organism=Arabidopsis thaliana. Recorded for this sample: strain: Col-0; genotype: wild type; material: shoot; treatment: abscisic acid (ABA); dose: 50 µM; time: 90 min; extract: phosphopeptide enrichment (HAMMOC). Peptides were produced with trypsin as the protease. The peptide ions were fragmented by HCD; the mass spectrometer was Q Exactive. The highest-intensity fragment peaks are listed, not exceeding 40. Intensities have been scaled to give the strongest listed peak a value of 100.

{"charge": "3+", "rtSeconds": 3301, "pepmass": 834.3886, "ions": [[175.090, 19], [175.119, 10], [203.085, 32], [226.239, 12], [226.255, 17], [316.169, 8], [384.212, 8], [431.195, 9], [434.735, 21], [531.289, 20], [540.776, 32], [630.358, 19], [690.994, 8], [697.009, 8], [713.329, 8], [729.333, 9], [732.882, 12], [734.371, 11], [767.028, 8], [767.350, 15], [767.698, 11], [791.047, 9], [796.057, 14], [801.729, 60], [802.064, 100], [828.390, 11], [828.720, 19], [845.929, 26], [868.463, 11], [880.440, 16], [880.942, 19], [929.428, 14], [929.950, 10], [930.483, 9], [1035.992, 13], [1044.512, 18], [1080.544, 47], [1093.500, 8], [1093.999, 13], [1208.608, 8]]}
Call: MAIDNVS[Phospho]PEKQQPDTHVVQER
P(correct): 0.99
Other possibilities: n/a
Mods: phosphorylation on S7; Theoretical neutral mass: 2500.1418 Da; Backbone bonds with an ion: 13 of 20; Observed mass: 2500.144 Da
Peak identities: a2 = 175.090 | y1 = 175.119 | b2 = 203.085 | b3 = 316.169 | y6^2+ = 384.212 | b4 = 431.195 | y7^2+ = 434.735 | y4 = 531.289 | y9^2+ = 540.776 | y5 = 630.358 | b7-H3PO4 = 713.329 | y18^3+ = 729.333 | y12^2+ = 732.882 | y19^3+ = 767.028 | precursor-H3PO4^3+ = 801.729 | precursor-H3PO4^3+ isotope = 802.064 | precursor-H2O^3+ = 828.390 | precursor-NH3^3+ = 828.720 | y14^2+ = 845.929 | y7 = 868.463 | y15-H3PO4^2+ = 880.440 | y15-H3PO4^2+ isotope = 880.942 | y15^2+ = 929.428 | y17^2+ = 1035.992 | y18-H3PO4^2+ = 1044.512 | y9 = 1080.544 | y18^2+ = 1093.500 | y18^2+ isotope = 1093.999 | y10 = 1208.608